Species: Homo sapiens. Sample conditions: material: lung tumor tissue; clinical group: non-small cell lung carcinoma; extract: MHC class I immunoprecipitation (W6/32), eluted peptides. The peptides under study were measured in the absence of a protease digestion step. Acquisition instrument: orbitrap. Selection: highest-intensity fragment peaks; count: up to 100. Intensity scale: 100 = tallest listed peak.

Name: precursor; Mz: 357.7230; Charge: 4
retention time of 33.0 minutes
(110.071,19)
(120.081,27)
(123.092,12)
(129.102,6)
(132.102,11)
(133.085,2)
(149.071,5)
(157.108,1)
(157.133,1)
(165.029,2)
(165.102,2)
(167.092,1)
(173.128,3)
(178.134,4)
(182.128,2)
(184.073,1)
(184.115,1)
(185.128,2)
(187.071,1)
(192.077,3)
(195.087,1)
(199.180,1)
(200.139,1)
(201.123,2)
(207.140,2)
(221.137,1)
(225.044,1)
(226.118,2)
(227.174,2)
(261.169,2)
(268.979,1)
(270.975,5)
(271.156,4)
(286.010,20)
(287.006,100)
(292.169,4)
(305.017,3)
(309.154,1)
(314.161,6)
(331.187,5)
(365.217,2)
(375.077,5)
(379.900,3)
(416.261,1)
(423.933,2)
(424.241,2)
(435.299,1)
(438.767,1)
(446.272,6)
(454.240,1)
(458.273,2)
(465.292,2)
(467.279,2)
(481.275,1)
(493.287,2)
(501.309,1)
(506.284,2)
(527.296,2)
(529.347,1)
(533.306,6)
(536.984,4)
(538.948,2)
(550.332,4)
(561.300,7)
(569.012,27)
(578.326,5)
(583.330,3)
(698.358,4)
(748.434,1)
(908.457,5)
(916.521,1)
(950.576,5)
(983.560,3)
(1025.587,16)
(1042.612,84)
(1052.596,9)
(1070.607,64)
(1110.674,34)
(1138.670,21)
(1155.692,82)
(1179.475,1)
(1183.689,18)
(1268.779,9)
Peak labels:
| m/z | ion |
|---|---|
| 110.071 | imm H |
| 132.102 | y1 |
| 157.108 | b2++ |
| 221.137 | b3++ |
| 227.174 | y2-H2O |
| 424.241 | b3-NH3 |
| 438.767 | b7++ |
| 458.273 | b8-H2O++ |
| 467.279 | b8++ |
| 527.296 | b9-NH3++ |
| 550.332 | a4 |
| 561.300 | b4-NH3 |
| 578.326 | b4 |
| 748.434 | b6 |
| 916.521 | b8-NH3 |
| 1042.612 | a9 |
| 1052.596 | b9-H2O |
| 1070.607 | b9 |
| 1155.692 | a10 |
| 1183.689 | b10 |
Peptide: RRQHLGKGHLLL, near certain
Mods: none
Theoretical neutral mass: 1426.8633 Da
Error: -0.3 ppm
Matched intensity: 44%
Backbone bonds with an ion: 9 of 11
Protein: Tapasin (TAPBP, O15533)
Protein positions: 207-218
Taxon: Homo sapiens
Stretches of unproven order: L5-G6